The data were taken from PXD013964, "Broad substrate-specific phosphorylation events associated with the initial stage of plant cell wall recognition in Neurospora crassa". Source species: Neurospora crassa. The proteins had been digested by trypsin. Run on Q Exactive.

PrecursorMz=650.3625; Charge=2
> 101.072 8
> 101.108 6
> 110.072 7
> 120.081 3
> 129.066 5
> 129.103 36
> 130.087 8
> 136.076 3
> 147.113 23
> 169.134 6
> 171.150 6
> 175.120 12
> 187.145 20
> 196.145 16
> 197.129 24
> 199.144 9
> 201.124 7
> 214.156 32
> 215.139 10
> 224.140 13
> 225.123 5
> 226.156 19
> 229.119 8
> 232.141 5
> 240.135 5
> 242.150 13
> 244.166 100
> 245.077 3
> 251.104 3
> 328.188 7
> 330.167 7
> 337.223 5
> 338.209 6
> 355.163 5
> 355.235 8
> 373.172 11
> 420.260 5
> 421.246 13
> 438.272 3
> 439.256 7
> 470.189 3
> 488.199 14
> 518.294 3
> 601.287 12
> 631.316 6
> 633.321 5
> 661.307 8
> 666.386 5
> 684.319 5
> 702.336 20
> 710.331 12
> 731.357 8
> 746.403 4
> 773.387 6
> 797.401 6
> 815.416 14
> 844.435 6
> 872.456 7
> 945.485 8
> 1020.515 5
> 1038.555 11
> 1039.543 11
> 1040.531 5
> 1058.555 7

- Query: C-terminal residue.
  Residue: lysine (K).

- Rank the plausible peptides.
  QLLTLDEKDPK 99%

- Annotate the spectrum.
  101.072 -> a1; 101.108 -> immonium K; 129.103 -> y1-H2O; 130.087 -> y1-NH3; 147.113 -> y1; 187.145 -> internal LT-CO; 197.129 -> internal LT-H2O; 201.124 -> internal LD-CO; 214.156 -> a2; 215.139 -> internal LT; 224.140 -> b2-H2O; 225.123 -> b2-NH3; 226.156 -> y2-H2O; 229.119 -> internal LD; 242.150 -> b2; 244.166 -> y2; 245.077 -> internal DE; 330.167 -> internal TLD; 337.223 -> b3-H2O; 338.209 -> b3-NH3; 355.163 -> internal DEK-H2O; 355.235 -> b3; 373.172 -> internal DEK; 438.272 -> b4-H2O; 439.256 -> b4-NH3; 488.199 -> internal DEKD; 666.386 -> b6-H2O; 731.357 -> y6; 844.435 -> y7; 945.485 -> y8; 1038.555 -> b9-H2O; 1039.543 -> b9-NH3

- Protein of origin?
  40S ribosomal protein S9 (un-16, Q7SDY7), residues 56 to 66.

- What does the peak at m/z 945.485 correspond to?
  The ion y8 accounts for m/z 945.485: the last 8 residues (TLDEKDPK), charge 1+.